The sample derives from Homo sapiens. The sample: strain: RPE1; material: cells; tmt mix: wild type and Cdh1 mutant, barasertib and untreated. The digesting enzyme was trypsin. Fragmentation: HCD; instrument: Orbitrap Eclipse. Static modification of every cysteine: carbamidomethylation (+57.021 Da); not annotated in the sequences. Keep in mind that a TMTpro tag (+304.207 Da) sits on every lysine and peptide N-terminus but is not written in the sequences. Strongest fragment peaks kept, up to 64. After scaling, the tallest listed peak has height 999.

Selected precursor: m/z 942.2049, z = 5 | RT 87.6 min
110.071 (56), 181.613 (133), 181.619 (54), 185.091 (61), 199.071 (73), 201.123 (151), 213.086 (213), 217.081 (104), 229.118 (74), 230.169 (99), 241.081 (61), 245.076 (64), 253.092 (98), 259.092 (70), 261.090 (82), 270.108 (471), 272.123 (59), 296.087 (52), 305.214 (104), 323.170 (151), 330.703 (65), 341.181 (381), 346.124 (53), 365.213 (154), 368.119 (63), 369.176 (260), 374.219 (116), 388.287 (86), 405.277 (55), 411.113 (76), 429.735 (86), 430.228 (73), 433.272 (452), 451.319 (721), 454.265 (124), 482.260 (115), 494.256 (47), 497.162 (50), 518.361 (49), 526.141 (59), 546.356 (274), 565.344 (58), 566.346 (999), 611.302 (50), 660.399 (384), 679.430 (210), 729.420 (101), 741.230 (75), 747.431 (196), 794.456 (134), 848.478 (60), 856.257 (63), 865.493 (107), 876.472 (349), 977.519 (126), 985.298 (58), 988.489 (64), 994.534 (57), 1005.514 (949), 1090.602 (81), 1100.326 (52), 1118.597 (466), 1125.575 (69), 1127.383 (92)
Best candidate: QLNSEELPDGVLES[Phospho]DDDEDEDDEEDHDIMEADLDK, probability 90%
Modified residues: phosphorylation on S14; Elemental formula: C177[13C]14H295N42[15N]4O87PS; Calculated monoisotopic mass: 4705.9883 Da; Precursor error: -0.0 ppm; Cleavages seen: 14 of 34; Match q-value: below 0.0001; Source protein: LisH domain-containing protein ARMC9 (ARMC9, Q7Z3E5); Protein positions: 569-603; Species: Homo sapiens; Neutral mass: 4705.988 Da; Order not shown by the fragments: P8-I28
Annotated peaks: 566.346 is y2, 1005.514 is b6, 451.319 is y1, 270.108 is int PDG, 1118.597 is b7, 433.272 is b1, 660.399 is b3, 876.472 is b5, 546.356 is b2, 369.176 is int PDGV, 213.086 is int PD, 679.430 is y3, 747.431 is b4, 201.123 is int DI-CO, 794.456 is y4, 977.519 is a6, 482.260 is int PDGVL, 865.493 is y5, 217.081 is int SE, 305.214 is intact tag, 729.420 is b4-H2O, 253.092 is int DH, 261.090 is int ME, 1090.602 is a7, 229.118 is int DI, 199.071 is int SE-H2O, 259.092 is int EE, 1125.575 is y7, 988.489 is b6-NH3, 245.076 is int DE, 368.119 is int DHD, 185.091 is int PD-CO, 241.081 is int EE-H2O, 848.478 is a5, 272.123 is int DGV, 994.534 is y6, 110.071 is Imm-H, 405.277 is a1, 346.124 is int SEE, 497.162 is int EDHD, 611.302 is int PDGVLE, 518.361 is a2